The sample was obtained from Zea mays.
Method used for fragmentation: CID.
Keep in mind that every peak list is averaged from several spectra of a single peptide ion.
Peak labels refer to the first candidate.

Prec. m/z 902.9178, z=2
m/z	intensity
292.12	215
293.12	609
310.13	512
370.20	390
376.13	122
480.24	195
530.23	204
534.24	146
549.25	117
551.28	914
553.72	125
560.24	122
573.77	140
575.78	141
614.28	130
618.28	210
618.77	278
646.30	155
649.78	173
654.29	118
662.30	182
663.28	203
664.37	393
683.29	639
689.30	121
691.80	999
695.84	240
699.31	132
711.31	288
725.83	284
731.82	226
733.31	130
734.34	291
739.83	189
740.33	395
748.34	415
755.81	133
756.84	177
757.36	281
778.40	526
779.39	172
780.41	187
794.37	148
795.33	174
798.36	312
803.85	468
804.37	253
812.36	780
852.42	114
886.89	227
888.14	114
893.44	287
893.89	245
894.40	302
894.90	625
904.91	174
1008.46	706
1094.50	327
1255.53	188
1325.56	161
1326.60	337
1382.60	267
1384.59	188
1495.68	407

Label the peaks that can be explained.
mz,ion
310.13,y2
480.24,y4
711.31,y6
551.28,b5
664.37,b6
778.40,b7
893.44,b8
1094.50,b10
1325.56,b12
663.28,b12²⁺
1382.60,b13
691.80,b13²⁺
1495.68,b14
748.34,b14²⁺
812.36,b15²⁺
292.12,y2-H2O
293.12,y2-NH3
534.24,y5-NH3
618.77,b11-H2O²⁺
654.29,b12-H2O²⁺
683.29,b13-NH3²⁺
739.83,b14-NH3²⁺
803.85,b15-NH3²⁺
893.89,p-H2O²⁺
894.40,p-NH3²⁺
894.90,p-NH3²⁺+i

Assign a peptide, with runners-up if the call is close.
VTHVNLNDNSC(+57.02)AGLQY 0.99